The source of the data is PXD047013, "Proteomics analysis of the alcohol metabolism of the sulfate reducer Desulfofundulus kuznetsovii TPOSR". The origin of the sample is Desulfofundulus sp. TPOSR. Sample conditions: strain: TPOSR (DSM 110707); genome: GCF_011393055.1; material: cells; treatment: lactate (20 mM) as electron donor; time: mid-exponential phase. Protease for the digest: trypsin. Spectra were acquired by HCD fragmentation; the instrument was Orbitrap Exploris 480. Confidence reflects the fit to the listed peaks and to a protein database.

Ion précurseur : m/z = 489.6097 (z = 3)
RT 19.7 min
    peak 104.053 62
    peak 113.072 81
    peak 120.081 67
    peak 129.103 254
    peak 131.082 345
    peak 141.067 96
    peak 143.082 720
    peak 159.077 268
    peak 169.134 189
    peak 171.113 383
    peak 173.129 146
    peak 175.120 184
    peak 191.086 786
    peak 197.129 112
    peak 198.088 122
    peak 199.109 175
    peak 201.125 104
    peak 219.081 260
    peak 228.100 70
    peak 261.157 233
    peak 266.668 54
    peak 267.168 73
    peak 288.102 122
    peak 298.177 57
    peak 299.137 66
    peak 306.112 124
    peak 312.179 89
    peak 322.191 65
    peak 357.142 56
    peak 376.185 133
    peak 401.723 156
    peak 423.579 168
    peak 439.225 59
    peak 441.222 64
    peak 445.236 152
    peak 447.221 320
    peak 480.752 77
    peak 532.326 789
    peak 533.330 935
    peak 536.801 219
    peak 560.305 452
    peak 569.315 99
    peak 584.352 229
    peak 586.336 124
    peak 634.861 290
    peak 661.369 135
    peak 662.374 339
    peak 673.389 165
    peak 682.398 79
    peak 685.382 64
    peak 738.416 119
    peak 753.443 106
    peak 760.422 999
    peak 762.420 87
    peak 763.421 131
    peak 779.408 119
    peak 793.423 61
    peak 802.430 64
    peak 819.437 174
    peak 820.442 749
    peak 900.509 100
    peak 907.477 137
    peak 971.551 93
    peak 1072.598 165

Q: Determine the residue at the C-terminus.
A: Arginine (R)

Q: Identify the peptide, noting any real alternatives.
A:
1) PTPVTAFAIKEHR (almost certain)

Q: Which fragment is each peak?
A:
175.12,y1
312.18,y2
441.22,y3
569.32,y4
682.40,y5
753.44,y6
900.51,y7
971.55,y8
1072.60,y9
536.80,y9++
586.34,y10++
634.86,y11++
423.58,y11+++
685.38,y12++
199.11,b2
171.11,a2
120.08,imm(F)